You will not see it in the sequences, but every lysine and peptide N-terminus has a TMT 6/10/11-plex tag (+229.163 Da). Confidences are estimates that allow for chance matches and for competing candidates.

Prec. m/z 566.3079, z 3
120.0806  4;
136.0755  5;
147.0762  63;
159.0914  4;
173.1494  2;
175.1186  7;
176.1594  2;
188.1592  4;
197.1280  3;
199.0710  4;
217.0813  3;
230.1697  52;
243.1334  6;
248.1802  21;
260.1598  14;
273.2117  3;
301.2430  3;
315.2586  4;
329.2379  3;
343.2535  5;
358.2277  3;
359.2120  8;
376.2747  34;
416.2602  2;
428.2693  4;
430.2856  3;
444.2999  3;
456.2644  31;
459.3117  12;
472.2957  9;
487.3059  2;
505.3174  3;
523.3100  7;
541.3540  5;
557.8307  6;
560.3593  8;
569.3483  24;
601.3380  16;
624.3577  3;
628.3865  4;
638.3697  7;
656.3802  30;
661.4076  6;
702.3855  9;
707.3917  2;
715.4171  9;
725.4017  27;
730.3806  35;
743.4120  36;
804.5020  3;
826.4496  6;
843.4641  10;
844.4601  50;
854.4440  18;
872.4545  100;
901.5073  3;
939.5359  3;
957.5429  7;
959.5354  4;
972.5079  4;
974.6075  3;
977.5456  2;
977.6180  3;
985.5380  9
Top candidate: EIEELETTM[Oxidation]K
Estimated confidence: 0.99
Lower-ranked matches: nothing close
Elemental formula: C67[13C]8H127N13[15N]2O26S
Explained intensity: 34%
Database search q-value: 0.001
Species: Drosophila melanogaster
Stretches of unproven order: none
Fragment annotation:
230.1697,intact tag
359.2120,b1
376.2747,y1
444.2999,a2
459.3117,y2-CH4SO
472.2957,b2
523.3100,y2
560.3593,y3-CH4SO
601.3380,b3
624.3577,y3
661.4076,y4-CH4SO
702.3855,a4
707.3917,y4-H2O
725.4017,y4
730.3806,b4
843.4641,b5
854.4440,y5
972.5079,b6

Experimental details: The sample was sourced from Drosophila melanogaster. Proteolytic enzyme: trypsin. Acquisition: HCD on Orbitrap Fusion.